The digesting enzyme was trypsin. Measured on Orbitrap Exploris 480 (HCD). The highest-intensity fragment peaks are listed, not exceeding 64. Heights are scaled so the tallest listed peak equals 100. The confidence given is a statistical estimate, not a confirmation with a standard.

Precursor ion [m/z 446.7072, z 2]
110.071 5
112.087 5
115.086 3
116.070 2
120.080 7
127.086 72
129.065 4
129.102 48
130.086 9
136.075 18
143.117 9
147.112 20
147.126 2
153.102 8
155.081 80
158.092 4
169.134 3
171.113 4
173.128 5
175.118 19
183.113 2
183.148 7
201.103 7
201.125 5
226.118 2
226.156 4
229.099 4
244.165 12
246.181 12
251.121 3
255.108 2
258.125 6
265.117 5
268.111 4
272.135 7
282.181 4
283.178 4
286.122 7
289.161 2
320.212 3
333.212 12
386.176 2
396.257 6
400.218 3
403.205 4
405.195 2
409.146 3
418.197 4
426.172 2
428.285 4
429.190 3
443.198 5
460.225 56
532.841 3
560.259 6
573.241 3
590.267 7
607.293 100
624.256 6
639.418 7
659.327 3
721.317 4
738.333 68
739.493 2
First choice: GPMFGNNR [0.99]
Modified residues: none; Theoretical neutral mass: 891.4021 Da; Mass error: -2.5 ppm; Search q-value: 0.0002; Observed mass: 891.400 Da; Residues the ladder does not order: none
What each peak is: y5 (607.293); b2 (155.081); a2 (127.086); y6 (738.333); y4 (460.225); y1 (175.118); y5-NH3 (590.267); internal-PM-CO (201.103); imm(F) (120.080); y2-NH3 (272.135); b3 (286.122); a3 (258.125); imm(R-NH3) (112.087); y4-NH3 (443.198); b3-H2O (268.111); y1-NH3 (158.092); y3 (403.205); y7(2+) (418.197); internal-PM (229.099); y3-NH3 (386.176); y2 (289.161)